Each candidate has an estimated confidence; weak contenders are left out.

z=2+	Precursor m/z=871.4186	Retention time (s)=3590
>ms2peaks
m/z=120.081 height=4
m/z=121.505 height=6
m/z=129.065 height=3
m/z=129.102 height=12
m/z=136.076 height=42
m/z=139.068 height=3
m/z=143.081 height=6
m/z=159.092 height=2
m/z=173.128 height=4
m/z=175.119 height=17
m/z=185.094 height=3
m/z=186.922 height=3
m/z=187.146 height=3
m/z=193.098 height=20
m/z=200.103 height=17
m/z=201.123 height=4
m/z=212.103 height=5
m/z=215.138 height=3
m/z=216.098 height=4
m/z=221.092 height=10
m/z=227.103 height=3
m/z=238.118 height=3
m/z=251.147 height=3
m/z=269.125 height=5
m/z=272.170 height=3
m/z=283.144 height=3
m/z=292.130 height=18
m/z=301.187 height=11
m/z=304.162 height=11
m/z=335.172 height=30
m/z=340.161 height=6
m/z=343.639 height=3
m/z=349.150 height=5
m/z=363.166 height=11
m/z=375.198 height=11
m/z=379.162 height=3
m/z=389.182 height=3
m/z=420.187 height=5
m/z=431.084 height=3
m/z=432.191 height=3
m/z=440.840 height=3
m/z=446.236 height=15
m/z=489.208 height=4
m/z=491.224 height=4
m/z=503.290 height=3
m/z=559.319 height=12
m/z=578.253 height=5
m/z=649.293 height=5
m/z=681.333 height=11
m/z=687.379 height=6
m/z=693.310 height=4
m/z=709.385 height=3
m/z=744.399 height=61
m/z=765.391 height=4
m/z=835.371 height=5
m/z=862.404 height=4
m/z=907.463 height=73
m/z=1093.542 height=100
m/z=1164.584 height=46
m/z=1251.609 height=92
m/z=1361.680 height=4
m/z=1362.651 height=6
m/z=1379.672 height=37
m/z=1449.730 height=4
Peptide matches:
1) AAGYQSAWYGQLAAER | firm
Modifications: none
Molecular formula: C78H112N22O24
Calculated monoisotopic mass: 1740.8220 Da
Precursor mass error: +0.4 ppm
Bond coverage: 14 of 15
Species: Paracoccus denitrificans
Ions assigned:
ion	m/z
AG internal	129.065
Imm-Y	136.076
b2	143.081
Imm-W	159.092
y1	175.119
GY-CO internal	193.098
b3	200.103
QS internal	216.098
GY internal	221.092
YQ internal	292.130
y2	304.162
a4	335.172
GYQ internal	349.150
b4	363.166
y3	375.198
YQS internal	379.162
AGYQ internal	420.187
y4	446.236
b5	491.224
y5	559.319
b6	578.253
b7	649.293
y12-H2O²⁺	681.333
y6	687.379
y7	744.399
b8	835.371
y8	907.463
y9	1093.542
y10	1164.584
y11	1251.609
y12-NH3	1362.651
y12	1379.672

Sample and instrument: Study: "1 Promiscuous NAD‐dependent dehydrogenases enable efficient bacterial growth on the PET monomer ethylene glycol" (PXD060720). The sample analysed here came from Paracoccus denitrificans SD1. Recorded for this sample: material: cells. Protease: trypsin. Acquired on Orbitrap Exploris 480 with HCD.